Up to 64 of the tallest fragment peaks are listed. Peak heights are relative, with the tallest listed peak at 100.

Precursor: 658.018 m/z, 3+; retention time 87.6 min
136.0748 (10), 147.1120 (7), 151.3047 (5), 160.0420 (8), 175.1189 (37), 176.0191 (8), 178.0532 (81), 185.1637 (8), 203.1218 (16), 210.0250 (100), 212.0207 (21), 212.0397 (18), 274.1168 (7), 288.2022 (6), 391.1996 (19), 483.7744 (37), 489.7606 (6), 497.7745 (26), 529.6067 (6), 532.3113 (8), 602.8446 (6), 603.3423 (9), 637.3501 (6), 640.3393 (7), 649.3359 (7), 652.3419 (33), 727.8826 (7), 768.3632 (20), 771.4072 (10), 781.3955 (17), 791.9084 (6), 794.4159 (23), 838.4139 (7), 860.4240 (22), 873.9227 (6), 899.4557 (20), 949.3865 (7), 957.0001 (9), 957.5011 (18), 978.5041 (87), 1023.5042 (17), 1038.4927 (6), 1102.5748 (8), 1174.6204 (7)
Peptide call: RIDREQPVPLSYSQQR
Certainty: good
Mods: none
Formula: C84H138N28O27
Intensity explained: 39%
Cleavages seen: 6 of 15
Source protein: PvdL (pvdL, Q9I157)
Organism: Pseudomonas aeruginosa
Identified fragments: 978.5041 y8, 175.1189 y1, 652.3419 prec-17(3+), 497.7745 b8(2+), 794.4159 y13(2+), 768.3632 y6, 391.1996 b6-17(2+), 781.3955 b6-17, 136.0748 immonium Y, 771.4072 b13(2+), 603.3423 b10(2+) 13C, 1174.6204 y10, 602.8446 b10(2+), 637.3501 b11-18(2+)

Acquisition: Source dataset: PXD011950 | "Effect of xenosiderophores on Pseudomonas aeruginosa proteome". The sample material stems from Pseudomonas aeruginosa PAO1. Experimental condition: strain: PAO1; material: cell lysate; medium: iron-starvation medium. Cleavage enzyme: trypsin. Data were collected on Q Exactive.